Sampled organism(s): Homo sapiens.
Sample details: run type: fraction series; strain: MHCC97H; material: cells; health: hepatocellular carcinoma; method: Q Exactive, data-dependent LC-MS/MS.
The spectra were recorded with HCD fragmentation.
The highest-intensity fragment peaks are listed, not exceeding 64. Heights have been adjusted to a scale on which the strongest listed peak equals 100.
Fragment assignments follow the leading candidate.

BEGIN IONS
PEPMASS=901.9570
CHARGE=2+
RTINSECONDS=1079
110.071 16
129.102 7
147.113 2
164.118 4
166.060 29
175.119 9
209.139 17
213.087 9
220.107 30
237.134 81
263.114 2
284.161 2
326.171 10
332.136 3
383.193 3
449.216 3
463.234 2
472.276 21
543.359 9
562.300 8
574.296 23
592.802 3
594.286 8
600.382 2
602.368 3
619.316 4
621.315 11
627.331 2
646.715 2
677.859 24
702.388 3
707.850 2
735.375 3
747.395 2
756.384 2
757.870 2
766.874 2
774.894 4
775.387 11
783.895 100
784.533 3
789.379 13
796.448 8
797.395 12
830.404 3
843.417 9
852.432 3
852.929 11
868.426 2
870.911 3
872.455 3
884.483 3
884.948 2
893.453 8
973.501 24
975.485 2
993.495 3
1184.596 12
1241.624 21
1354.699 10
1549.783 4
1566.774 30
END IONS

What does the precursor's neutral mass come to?
It comes to 1801.899 Da, via (m/z − 1.00728) × 2.

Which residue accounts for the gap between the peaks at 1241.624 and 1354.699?
The observed gap, 113.075, agrees with the residue mass of leucine or isoleucine (L/I), 113.084.

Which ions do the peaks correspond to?
175.119: y1 +R, 574.296: y5, 702.388: y6 +K, 973.501: y9 +PSS, 1184.596: y11 +PN, 592.802: y11++, 1241.624: y12 +G, 621.315: y12++, 1354.699: y13 +L, 677.859: y13++, 735.375: y14++ +D, 1566.774: y15 +P, 783.895: y15++, 852.432: y16++ +H, 237.134: b2 +VH, 449.216: b4 +PD, 562.300: b5 +L, 619.316: b6 +G, 830.404: b8 +PN, 757.870: b15++, 1549.783: y15-NH3, 774.894: y15-H2O++, 775.387: y15-NH3++, 843.417: y16-H2O++, 209.139: a2, 893.453: precursor-NH3++, 213.087: internal PD, 326.171: internal PDL, 383.193: internal PDLG, 594.286: internal PDLGPN, 110.071: immonium H

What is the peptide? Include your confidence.
VHPDLGPNPSSKPTSNR [high, 99%]